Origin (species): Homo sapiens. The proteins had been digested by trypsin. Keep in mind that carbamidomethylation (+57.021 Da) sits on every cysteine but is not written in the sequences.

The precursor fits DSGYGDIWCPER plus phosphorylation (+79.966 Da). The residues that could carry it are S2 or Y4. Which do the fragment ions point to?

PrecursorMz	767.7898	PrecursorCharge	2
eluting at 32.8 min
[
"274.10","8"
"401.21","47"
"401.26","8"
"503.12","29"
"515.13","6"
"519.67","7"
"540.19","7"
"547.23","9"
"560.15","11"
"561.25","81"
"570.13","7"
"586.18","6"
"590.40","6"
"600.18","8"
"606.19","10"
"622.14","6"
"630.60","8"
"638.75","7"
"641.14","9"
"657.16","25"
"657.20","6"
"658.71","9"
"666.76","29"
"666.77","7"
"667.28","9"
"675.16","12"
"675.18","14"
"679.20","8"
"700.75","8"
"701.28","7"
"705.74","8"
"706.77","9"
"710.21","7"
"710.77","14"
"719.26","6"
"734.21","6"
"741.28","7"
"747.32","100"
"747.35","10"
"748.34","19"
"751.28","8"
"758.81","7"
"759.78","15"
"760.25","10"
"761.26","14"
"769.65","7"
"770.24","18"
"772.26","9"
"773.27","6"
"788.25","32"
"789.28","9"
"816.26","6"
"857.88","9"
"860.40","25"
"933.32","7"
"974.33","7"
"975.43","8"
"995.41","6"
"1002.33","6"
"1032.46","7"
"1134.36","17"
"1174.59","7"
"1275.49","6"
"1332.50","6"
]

DSGY(ph)GDIWCPER, modified at Y4. Supporting ion data: y10(2+) at 666.76, y9 at 1275.49 and y10 at 1332.50. Fit: Y4, not S2.

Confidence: 99%
Identified fragments: [(401.21, "y3"), (561.25, "y4"), (747.32, "y5"), (860.40, "y6"), (975.43, "y7"), (1032.46, "y8"), (1275.49, "y9"), (1332.50, "y10"), (666.76, "y10(2+)"), (503.12, "b4"), (675.16, "b6"), (788.25, "b7"), (974.33, "b8"), (1134.36, "b9"), (701.28, "y11-H2O(2+)"), (657.16, "b6-H2O"), (770.24, "b7-H2O"), (760.25, "a7")]